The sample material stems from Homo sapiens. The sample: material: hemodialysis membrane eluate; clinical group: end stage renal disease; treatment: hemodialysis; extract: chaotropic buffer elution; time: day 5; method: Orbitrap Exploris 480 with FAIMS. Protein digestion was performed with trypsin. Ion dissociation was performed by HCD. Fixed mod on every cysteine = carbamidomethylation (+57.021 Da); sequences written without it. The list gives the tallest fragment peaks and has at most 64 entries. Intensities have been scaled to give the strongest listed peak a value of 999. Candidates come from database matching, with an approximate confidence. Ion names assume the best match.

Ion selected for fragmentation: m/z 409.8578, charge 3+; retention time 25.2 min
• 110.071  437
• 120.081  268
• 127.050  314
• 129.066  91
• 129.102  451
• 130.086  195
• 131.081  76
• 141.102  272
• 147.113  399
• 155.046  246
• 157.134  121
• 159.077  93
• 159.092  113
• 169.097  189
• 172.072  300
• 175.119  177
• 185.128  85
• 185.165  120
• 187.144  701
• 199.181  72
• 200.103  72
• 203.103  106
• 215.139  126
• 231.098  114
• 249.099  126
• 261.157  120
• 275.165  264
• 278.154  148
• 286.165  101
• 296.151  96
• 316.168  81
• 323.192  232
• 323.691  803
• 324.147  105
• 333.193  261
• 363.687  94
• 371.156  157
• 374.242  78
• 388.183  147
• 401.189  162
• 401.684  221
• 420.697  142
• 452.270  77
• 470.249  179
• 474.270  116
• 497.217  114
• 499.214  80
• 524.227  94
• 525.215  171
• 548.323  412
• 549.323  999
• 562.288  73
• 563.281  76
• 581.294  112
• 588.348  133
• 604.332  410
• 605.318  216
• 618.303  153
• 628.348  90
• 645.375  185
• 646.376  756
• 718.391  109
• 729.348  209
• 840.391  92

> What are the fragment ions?
immonium H	110.071
y1-H2O	129.102
y1-NH3	130.086
a2	141.102
y1	147.113
immonium W	159.092
b2	169.097
y2-NH3	316.168
y2	333.193
b4	371.156
y6-NH3++	420.697
y3	470.249
b5	499.214
y5	729.348
y6-NH3	840.391

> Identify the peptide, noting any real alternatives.
PASDQMQHWK (99%)

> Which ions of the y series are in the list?
y1, y2, y3 and y5.

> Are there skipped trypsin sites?
No missed cleavages.

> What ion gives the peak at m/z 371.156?
m/z 371.156 is assigned as b4, that is, the first 4 residues (PASD), charge 1+.

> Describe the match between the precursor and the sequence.
The error is +1.1 ppm, given a calculated m/z of 409.8574.